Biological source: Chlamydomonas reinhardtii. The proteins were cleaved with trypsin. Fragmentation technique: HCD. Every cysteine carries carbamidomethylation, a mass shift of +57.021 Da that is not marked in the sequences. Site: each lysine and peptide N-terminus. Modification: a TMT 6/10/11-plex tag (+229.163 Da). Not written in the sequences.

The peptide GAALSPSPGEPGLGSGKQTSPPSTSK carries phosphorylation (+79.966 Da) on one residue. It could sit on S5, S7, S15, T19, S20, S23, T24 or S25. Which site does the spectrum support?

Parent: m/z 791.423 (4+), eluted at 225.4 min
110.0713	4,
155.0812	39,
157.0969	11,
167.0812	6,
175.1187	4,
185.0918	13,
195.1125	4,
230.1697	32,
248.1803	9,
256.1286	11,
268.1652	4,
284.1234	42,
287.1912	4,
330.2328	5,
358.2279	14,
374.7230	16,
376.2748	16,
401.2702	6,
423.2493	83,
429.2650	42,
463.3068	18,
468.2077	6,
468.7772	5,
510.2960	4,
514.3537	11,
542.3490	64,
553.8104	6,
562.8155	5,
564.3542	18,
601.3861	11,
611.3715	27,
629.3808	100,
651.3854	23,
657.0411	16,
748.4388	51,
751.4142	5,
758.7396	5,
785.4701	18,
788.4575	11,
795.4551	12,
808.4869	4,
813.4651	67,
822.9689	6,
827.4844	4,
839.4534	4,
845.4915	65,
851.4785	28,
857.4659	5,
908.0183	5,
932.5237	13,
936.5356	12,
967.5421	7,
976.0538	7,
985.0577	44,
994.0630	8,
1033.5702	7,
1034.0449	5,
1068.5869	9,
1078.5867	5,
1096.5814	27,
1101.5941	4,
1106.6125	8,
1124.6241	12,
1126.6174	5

ion(s): y11²⁺ at 788.4575 and y8 at 1033.5702 | fits: S15 | does not fit: T19. Modification at S15 explains y11²⁺ at 788.4575, y7 at 932.5237 and y8 at 1033.5702; modification at S20 does not. Take b7 at 813.4651, b9 at 967.5421 and b10 at 1096.5814: this evidence fits S15 and not S7. The modification resides on S15; written in full, GAALSPSPGEPGLGS(+79.97)GKQTSPPSTSK.

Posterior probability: 0.98
Explained peaks: 155.0812: PG internal | 157.0969: SP-CO internal | 167.0812: SP-H2O internal | 185.0918: SP internal | 195.1125: PP internal | 230.1697: intact tag | 268.1652: PGL internal | 284.1234: PGE internal | 287.1912: b1 | 330.2328: a2 | 358.2279: b2 | 374.7230: y5²⁺ | 376.2748: y1 | 401.2702: a3 | 423.2493: y6²⁺ | 429.2650: b3 | 463.3068: y2 | 468.2077: PSPGE internal | 514.3537: a4 | 542.3490: b4 | 564.3542: y3 | 601.3861: a5 | 611.3715: b5-H2O | 629.3808: b5 | 651.3854: y4 | 748.4388: y5 | 785.4701: a7 | 788.4575: y11²⁺ | 795.4551: b7-H2O | 813.4651: b7 | 822.9689: y12-H3PO4²⁺ | 827.4844: y6-H2O | 845.4915: y6 | 851.4785: y13-H3PO4²⁺ | 908.0183: y14-H3PO4²⁺ | 932.5237: y7 | 936.5356: y15-H3PO4²⁺ | 967.5421: b9 | 985.0577: y16-H3PO4²⁺ | 1033.5702: y8 | 1034.0449: y16²⁺ | 1068.5869: a10 | 1096.5814: b10 | 1126.6174: y19-H3PO4²⁺